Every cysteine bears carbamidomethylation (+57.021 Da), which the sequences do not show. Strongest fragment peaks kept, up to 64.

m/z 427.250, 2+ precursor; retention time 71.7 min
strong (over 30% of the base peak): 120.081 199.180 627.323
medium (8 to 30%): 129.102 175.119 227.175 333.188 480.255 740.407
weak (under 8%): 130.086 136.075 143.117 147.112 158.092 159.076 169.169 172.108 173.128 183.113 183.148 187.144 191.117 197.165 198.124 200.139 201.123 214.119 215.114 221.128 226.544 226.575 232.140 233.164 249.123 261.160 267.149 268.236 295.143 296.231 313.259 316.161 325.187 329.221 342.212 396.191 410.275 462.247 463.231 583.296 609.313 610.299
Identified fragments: 120.081: imm. F; 158.092: y1-17; 159.076: internal TG; 175.119: y1; 199.180: a2; 215.114: y2-17; 221.128: internal FT-28; 227.175: b2; 232.140: y2; 233.164: internal LF-28; 249.123: internal FT; 261.160: internal LF; 267.149: internal FF-28; 295.143: internal FF; 316.161: y3-17; 333.188: y3; 396.191: internal FFT; 462.247: y4-18; 463.231: y4-17; 480.255: y4; 609.313: y5-18; 610.299: y5-17; 627.323: y5; 740.407: y6
Leading candidate: ILFFTGR - 99%
Formula: C42H64N10O9
Matched intensity: 85%
Cleavages seen: 6 of 6

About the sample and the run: The origin of the sample is Fervidobacterium pennivorans DSM 9078. Enzyme: trypsin. Measured on Orbitrap Exploris 480.